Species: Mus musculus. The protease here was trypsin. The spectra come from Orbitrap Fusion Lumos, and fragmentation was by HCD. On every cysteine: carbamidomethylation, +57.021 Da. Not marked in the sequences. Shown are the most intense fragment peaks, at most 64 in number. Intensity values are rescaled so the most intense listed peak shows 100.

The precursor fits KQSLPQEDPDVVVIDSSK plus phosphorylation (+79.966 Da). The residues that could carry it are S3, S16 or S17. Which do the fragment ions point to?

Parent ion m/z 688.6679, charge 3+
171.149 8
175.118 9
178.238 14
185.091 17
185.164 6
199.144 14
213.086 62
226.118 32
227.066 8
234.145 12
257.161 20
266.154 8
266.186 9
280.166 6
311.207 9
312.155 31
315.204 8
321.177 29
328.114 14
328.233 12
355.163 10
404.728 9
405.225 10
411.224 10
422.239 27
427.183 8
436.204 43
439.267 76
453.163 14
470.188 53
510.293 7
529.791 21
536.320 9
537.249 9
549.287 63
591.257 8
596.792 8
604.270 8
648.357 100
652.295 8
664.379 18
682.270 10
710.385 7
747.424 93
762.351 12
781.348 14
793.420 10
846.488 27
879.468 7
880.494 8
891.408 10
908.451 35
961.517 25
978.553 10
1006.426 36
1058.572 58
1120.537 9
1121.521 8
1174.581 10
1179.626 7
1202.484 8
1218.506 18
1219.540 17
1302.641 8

The peptide is KQS[+79.9663]LPQEDPDVVVIDSSK; the site is S3. The ion evidence from y5 at 549.287, y6 at 648.357 and y7 at 747.424 matches a modified S3 and not a modification on S16. A modification at S3 accounts for y5 at 549.287, y6 at 648.357 and y7 at 747.424, whereas one at S17 does not.

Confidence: 99%
Ion assignments: {"y6": 648.36, "y7": 747.42, "b4-98": 439.27, "y5": 549.29, "internal DP": 213.09, "y10": 1058.57, "internal PQED": 470.19, "y4": 436.20, "b8": 1006.43, "b8-98": 908.45, "internal PQ": 226.12, "internal PDV": 312.16, "y3": 321.18, "y8": 846.49, "y9": 961.52, "y10^2+": 529.79, "b2": 257.16, "b6-98": 664.38, "b10": 1218.51, "internal DP-28": 185.09, "internal DPD": 328.11, "internal VV": 199.14, "y2": 234.15, "b6": 762.35, "internal PQE": 355.16, "internal PQEDPD": 682.27, "internal PDVV": 411.22, "b7-98": 793.42, "b5-98": 536.32, "b10-98": 1120.54, "internal DPDV": 427.18, "y12": 1302.64, "internal VV-28": 171.15, "internal PDVVV": 510.29}